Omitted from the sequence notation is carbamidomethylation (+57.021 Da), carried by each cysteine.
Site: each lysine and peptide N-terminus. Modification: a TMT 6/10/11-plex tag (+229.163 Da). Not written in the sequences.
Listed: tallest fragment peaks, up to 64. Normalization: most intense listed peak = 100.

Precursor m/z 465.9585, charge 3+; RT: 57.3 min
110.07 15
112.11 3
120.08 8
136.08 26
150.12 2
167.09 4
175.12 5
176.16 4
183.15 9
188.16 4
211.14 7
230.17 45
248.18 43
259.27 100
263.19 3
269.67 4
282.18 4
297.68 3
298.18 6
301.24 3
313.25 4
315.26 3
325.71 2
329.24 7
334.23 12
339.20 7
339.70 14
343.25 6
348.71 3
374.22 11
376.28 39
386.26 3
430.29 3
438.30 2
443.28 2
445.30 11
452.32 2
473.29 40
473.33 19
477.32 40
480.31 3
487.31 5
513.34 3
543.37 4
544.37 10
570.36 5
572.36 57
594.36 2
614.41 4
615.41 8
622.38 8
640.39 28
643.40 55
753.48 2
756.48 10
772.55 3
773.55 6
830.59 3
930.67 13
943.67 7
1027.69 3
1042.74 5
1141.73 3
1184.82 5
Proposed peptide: GSVVALYTK
P(correct): 0.99
Molecular formula: C59[13C]8H112N12[15N]2O17
Bonds covered: 7 of 8
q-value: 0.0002
Protein match: Surfactin synthase subunit 3 (srfAC, Q08787)
Peak annotations: 136.08 -> imm(Y) | 230.17 -> intact tag | 374.22 -> b2 | 376.28 -> y1 | 445.30 -> a3 | 473.29 -> b3 | 477.32 -> y2 | 544.37 -> a4 | 572.36 -> b4 | 615.41 -> a5 | 622.38 -> y3-H2O | 640.39 -> y3 | 643.40 -> b5 | 753.48 -> y4 | 756.48 -> b6

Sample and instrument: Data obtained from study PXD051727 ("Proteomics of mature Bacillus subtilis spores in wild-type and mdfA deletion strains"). The analysed material came from Bacillus subtilis PY79. Conditions of this sample: strain: PY79; material: mature spores; extract: high pH reversed-phase peptide fraction; fraction: 7. Digestion of the proteins employed trypsin. Instrument for these spectra: Orbitrap Fusion.